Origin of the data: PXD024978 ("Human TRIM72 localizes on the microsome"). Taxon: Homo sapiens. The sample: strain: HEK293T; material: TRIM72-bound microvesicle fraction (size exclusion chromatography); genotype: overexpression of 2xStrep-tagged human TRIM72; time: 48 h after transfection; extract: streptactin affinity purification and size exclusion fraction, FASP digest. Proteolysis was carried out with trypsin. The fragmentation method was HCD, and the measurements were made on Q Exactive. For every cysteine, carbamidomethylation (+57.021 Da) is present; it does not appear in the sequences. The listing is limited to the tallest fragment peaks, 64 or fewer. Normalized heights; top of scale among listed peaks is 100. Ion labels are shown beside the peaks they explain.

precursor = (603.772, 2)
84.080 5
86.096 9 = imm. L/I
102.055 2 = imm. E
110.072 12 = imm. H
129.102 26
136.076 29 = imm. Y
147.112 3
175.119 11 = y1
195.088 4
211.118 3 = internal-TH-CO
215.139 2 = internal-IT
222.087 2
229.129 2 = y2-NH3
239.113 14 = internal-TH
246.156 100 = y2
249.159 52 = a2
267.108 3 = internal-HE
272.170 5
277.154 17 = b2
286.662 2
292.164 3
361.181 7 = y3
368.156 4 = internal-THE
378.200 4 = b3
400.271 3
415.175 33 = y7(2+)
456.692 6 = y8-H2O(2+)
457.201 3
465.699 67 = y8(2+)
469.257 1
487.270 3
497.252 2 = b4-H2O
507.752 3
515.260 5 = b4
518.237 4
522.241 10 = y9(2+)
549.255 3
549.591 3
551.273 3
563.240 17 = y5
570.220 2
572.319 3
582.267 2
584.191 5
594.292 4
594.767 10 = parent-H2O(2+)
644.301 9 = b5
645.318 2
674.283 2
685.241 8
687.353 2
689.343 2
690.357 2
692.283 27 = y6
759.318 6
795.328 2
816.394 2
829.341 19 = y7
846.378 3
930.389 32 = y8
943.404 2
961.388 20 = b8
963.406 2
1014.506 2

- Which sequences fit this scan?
  1. YITHESDDAR [99%]

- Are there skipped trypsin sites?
  No.

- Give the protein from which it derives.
  Serine/threonine-protein kinase D2 (PRKD2, Q9BZL6), residues 827 to 836 (not unique: other genes encoding it, 1).